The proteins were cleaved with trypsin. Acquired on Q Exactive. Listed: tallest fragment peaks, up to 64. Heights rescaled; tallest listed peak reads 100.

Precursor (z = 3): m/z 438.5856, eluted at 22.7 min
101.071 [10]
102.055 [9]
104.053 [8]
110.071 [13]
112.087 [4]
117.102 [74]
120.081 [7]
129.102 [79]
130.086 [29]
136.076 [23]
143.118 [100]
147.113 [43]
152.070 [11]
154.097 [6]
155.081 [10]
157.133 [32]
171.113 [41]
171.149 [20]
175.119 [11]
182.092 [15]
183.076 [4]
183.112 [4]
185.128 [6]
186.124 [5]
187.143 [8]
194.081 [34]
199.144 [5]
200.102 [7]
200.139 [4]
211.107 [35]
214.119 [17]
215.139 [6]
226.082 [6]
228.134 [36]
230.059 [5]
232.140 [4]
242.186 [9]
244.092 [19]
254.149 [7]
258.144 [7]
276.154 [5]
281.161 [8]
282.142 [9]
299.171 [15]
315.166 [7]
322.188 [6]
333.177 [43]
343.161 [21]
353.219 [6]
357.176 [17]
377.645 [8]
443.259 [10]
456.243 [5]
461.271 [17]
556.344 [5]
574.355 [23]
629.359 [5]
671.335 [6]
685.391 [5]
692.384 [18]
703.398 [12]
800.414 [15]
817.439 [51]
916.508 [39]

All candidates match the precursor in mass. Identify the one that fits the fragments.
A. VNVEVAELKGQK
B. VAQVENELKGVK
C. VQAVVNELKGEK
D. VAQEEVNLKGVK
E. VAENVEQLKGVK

C, peptide VQAVVNELKGEK.

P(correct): 99%
Annotation:
mz,ion
101.071,Imm-Q
102.055,Imm-E
129.102,y1-18
130.086,y1-17
147.113,y1
200.139,a2
211.107,b2-17
228.134,b2
258.144,y2-18
276.154,y2
281.161,b3-18
282.142,b3-17
299.171,b3
315.166,y3-18
333.177,y3
343.161,int VNE
357.176,int NEL
443.259,y4-18
456.243,int VNEL
461.271,y4
556.344,y5-18
574.355,y5
685.391,y6-18
703.398,y6
800.414,y7-17
817.439,y7
916.508,y8